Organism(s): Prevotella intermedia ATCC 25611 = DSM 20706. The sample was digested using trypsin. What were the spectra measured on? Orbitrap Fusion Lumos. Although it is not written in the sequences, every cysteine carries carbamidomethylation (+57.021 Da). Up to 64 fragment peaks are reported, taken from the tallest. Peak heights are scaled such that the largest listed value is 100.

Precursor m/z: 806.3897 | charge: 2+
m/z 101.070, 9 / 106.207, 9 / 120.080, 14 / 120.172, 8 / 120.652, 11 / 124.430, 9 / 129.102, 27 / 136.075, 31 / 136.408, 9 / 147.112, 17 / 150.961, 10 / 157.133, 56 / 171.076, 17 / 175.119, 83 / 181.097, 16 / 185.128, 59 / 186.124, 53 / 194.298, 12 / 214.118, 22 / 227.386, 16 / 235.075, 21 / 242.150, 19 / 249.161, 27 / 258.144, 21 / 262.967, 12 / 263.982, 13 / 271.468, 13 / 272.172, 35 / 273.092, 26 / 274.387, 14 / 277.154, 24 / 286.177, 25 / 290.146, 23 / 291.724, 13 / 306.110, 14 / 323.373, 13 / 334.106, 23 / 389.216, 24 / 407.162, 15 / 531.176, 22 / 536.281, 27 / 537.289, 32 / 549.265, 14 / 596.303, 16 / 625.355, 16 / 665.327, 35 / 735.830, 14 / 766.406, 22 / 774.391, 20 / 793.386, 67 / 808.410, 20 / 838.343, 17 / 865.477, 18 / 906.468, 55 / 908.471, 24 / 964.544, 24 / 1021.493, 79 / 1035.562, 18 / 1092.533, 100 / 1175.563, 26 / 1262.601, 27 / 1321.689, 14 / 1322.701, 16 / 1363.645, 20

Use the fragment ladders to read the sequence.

Neutral mass 1610.765 Da (precursor m/z 806.3897, 2+).

The y ions, taken from the C-terminus, build up from water plus a proton (19.018):
y1 175.119: +156.101 = R
y2 290.146: +115.027 = D
y3 389.216: +99.070 = V
y4 536.281: +147.065 = F
y5 665.327: +129.046 = E
y6 793.386: +128.059 = Q
y7 906.468: +113.082 = L/I
y8 1021.493: +115.025 = D
y9 1092.533: +71.040 = A
What remains between the final y ion and the whole peptide (MH+)? 519.24 = a gap of unknown composition

b ladder, starting at 1.007 for a proton, read from the N-terminus:
b2 185.128: +184.121 = a mass that would fit A + L/I
b3 286.177: +101.049 = T

Across the two ladders, b 286.177 to the complement of y 1092.533: 234.07 = a mass that would fit M(+15.99) + S

What the steps support is [184.121 Da]T[234.07 Da]ADLQEFVDR; they leave the rest open. Read L as L or I.

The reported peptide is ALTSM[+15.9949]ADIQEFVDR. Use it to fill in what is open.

AL weighs 184.121, for the gap of 184.121.
SM[+15.9949] weighs 234.067, for the gap of 234.07.
Its calculated mass is 1610.761 Da, and the precursor gives 1610.765.

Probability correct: 0.99
Annotated peaks: 1092.533: y9, 175.119: y1, 1021.493: y8, 793.386: y6, 185.128: b2, 157.133: a2, 906.468: y7, 665.327: y5, 1262.601: y11-CH4SO, 536.281: y4, 1175.563: y10-CH4SO, 286.177: b3, 389.216: y3, 290.146: y2, 334.106: int. M[+15.9949]AD, 235.075: int. SM[+15.9949], 774.391: parent-CH4SO(2+), 1363.645: y12-CH4SO, 242.150: int. IQ, 407.162: int. TSM[+15.9949]A, 306.110: int. SM[+15.9949]A, 120.080: imm. F, 101.070: imm. Q